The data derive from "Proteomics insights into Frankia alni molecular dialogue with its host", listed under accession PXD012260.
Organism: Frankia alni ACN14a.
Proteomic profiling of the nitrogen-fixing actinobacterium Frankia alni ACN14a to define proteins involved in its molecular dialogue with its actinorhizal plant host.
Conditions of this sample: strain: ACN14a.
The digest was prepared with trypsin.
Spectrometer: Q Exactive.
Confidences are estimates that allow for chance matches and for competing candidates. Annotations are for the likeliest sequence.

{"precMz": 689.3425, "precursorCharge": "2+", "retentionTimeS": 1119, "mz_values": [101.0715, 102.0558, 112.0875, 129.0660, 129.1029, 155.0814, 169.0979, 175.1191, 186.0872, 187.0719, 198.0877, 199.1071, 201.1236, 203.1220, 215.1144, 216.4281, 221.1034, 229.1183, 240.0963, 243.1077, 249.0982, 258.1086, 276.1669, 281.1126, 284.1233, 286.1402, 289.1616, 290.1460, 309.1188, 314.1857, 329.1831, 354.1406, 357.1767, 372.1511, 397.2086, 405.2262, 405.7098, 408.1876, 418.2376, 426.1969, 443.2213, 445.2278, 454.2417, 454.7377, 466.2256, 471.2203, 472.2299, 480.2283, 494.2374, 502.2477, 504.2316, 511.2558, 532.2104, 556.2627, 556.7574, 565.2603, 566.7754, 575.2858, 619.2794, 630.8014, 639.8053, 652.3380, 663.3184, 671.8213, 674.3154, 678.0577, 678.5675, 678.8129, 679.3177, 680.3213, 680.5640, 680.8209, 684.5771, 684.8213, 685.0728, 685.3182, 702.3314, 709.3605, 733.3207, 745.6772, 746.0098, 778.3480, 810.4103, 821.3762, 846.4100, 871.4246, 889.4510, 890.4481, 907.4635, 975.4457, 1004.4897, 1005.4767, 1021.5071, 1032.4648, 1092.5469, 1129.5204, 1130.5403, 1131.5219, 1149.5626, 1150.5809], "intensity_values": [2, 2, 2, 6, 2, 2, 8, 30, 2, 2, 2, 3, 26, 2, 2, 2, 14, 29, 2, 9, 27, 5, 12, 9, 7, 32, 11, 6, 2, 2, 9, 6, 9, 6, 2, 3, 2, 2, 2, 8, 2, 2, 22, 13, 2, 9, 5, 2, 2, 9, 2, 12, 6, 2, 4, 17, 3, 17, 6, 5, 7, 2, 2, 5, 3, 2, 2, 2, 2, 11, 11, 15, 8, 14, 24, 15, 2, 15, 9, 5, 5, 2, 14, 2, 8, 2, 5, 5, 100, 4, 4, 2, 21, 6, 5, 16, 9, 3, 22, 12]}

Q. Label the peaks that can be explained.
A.
y1	175.1191
y2	290.1460
y3	418.2376
y5	652.3380
y6	709.3605
y7	810.4103
y7²⁺	405.7098
y8	907.4635
y9	1021.5071
y9²⁺	511.2558
y10	1092.5469
y11	1149.5626
y11²⁺	575.2858
y12²⁺	639.8053
b2	229.1183
b3	286.1402
b4	357.1767
b5	471.2203
y8-H2O	889.4510
y8-H2O²⁺	445.2278
y9-H2O²⁺	502.2477
y11-NH3²⁺	566.7754
y12-H2O²⁺	630.8014
a2	201.1236
a4	329.1831
a5	443.2213
internal GA-CO	101.0715
internal GA	129.0660
internal AN	186.0872
internal EG	187.0719
internal PT	199.1071
internal EGA-H2O	240.0963
internal GAN	243.1077
internal EGA	258.1086
internal EGAN	372.1511
immonium E	102.0558
immonium R-NH3	112.0875
y8-H2O iso1	890.4481

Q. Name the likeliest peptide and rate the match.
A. VEGANPTGSFKDR, very high, 99%

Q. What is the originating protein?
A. Threonine synthase (thrC, Q0RD96), residues 104 to 116.

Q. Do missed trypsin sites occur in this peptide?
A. Uncut after K11; total 1.

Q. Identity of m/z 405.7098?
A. For m/z 405.7098, the assignment is y7²⁺: the last 7 residues (TGSFKDR), charge 2+.

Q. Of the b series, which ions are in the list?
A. b2, b3, b4 and b5.